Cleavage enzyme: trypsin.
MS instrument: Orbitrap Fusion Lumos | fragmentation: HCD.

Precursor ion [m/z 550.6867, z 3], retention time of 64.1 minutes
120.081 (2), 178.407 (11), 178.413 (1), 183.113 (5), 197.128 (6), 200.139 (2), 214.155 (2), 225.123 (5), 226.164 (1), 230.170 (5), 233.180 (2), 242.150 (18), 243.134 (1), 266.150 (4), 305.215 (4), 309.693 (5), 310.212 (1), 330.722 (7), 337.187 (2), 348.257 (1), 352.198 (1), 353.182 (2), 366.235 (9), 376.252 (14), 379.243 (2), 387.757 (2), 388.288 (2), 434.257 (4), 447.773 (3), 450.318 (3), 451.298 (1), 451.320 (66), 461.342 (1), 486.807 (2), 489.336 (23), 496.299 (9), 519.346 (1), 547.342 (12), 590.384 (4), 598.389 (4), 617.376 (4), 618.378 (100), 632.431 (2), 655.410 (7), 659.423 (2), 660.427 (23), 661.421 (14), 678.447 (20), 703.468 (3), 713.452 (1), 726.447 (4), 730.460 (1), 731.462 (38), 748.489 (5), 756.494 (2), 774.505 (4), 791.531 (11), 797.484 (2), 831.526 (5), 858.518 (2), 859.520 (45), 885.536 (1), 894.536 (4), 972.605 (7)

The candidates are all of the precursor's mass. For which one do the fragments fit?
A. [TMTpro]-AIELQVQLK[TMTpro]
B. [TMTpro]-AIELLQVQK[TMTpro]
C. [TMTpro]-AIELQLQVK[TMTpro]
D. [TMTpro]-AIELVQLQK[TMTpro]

Selected: C, [TMTpro]-AIELQLQVK[TMTpro].

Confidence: firm
Assigned peaks: internal LQ-CO (214.155); internal IE-H2O (225.123); y1++ (226.164); internal LQ (242.150); internal IE (243.134); intact tag (305.215); a1+ (348.257); b1+ (376.252); y4-NH3++ (387.757); y1+ (451.320); a2+ (461.342); b2+ (489.336); a3+ (590.384); b3+ (618.378); y3-NH3+ (661.421); y3+ (678.447); a4+ (703.468); b4-H2O+ (713.452); b4+ (731.462); y4-NH3+ (774.505); y4+ (791.531); a5+ (831.526); b5+ (859.520); b6+ (972.605)